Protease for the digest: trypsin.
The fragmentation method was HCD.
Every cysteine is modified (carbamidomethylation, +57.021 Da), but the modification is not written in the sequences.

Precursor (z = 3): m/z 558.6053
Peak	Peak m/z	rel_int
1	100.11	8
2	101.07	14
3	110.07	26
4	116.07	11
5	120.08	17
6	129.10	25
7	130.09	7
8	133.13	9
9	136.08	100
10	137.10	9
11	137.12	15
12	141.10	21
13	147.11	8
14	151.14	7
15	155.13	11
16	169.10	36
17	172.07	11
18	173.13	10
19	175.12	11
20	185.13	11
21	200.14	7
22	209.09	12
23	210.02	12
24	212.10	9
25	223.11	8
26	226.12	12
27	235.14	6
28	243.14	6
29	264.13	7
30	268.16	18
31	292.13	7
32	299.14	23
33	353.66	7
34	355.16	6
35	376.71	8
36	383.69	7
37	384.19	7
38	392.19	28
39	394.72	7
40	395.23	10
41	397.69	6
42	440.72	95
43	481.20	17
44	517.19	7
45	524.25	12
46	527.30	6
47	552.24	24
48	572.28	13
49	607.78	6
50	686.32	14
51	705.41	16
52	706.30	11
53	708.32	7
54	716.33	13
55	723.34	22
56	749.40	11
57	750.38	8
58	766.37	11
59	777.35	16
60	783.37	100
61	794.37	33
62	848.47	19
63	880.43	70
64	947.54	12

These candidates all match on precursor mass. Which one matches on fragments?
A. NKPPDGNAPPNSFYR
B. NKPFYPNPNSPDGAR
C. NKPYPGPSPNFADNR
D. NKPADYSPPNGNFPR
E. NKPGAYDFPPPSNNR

Option A. How many b and y ions match? 12 for A, 4 for B, 3 for C, 3 for D and 3 for E.

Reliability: firm, 99%
Explained peaks: y1 at 175.12 | y4 at 572.28 | y5 at 686.32 | y6 at 783.37 | y6++ at 392.19 | y7 at 880.43 | y7++ at 440.72 | y13++ at 716.33 | b2 at 243.14 | b7 at 723.34 | b8 at 794.37 | b8++ at 397.69 | y9-H2O++ at 524.25 | b2-NH3 at 226.12 | b7-NH3++ at 353.66 | b8-NH3 at 777.35 | internal AP-CO at 141.10 | internal AP at 169.10 | internal GN at 172.07 | internal PN at 212.10 | internal PPDGN at 481.20 | internal PPDGNA at 552.24 | imm(F) at 120.08 | imm(Y) at 136.08